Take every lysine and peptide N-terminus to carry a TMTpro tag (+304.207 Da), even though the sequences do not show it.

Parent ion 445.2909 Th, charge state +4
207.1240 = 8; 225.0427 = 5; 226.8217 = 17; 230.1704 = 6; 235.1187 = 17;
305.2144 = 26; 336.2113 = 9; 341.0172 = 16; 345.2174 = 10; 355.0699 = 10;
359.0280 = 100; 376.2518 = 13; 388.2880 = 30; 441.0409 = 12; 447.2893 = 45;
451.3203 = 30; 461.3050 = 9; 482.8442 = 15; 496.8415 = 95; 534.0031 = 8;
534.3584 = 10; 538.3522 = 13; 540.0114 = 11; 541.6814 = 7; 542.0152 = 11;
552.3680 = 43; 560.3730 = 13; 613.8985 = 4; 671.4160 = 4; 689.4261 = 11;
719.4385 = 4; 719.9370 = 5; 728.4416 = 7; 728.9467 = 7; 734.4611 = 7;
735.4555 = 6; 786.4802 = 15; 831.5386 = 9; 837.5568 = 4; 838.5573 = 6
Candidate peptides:
1. AAIKPHTK (prob. 0.99)
Mods: only the fixed ones | Chemical formula: C63[13C]21H143N15[15N]6O19 | Monoisotopic mass: 1777.1396 Da | Share of listed intensity explained: 54% | Protein: cysteine desulfurase (spl1, Q6MNP8) | Residues: 155-162 | Organism: Bdellovibrio bacteriovorus | Precursor neutral mass: 1777.134 Da | Order not fixed by the main ion series: none
Peak labels: 207.1240 -> int. PH-CO | 235.1187 -> int. PH | 305.2144 -> whole tag | 336.2113 -> y3-H2O 2+ | 345.2174 -> y3 2+ | 376.2518 -> b1 | 441.0409 -> precursor-NH3 4+ | 447.2893 -> b2 | 451.3203 -> y1 | 496.8415 -> b4 2+ | 534.3584 -> y2-H2O | 552.3680 -> y2 | 560.3730 -> b3 | 613.8985 -> b6 2+ | 671.4160 -> y3-H2O | 689.4261 -> y3 | 786.4802 -> y4

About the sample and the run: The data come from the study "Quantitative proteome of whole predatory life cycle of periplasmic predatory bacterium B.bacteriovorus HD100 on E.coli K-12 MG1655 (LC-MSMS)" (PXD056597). The biological material was derived from Bdellovibrio bacteriovorus HD100. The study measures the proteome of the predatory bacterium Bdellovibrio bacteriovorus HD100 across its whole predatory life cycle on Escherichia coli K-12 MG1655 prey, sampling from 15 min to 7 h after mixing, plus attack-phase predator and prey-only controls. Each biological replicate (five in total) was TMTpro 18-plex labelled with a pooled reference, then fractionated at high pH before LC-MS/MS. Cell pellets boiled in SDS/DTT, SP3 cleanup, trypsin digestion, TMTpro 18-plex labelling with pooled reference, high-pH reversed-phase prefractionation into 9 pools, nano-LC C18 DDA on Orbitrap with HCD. The protease used was trypsin. Instrument for these spectra: Orbitrap Fusion Lumos.